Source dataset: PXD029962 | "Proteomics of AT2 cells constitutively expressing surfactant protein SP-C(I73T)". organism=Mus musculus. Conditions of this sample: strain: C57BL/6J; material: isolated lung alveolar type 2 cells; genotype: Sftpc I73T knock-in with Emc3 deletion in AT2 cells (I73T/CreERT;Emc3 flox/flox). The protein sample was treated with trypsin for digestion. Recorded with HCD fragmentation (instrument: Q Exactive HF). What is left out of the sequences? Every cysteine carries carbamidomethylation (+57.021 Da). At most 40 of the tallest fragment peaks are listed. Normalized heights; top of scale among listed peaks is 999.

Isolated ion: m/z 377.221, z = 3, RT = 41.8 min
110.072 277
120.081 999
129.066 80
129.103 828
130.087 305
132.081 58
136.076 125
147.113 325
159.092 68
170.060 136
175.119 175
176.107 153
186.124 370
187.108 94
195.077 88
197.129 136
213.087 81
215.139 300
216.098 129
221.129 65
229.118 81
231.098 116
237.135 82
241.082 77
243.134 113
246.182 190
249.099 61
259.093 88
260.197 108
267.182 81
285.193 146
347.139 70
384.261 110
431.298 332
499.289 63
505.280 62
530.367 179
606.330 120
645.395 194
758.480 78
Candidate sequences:
1. IEELDVGKVK - 0.99
PTMs: none | Calculated mass: 1128.6390 Da | Explained intensity: 43% | Bonds covered: 7 of 9 | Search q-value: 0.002 | Species: Mus musculus | Neutral mass: 1128.641 Da
Peaks accounted for: {"129.103": "y1-H2O", "431.298": "y4", "147.113": "y1", "130.087": "y1-NH3", "215.139": "a2", "645.395": "y6", "246.182": "y2", "530.367": "y5", "285.193": "int VGK", "243.134": "b2", "384.261": "int VGKV", "758.480": "y7"}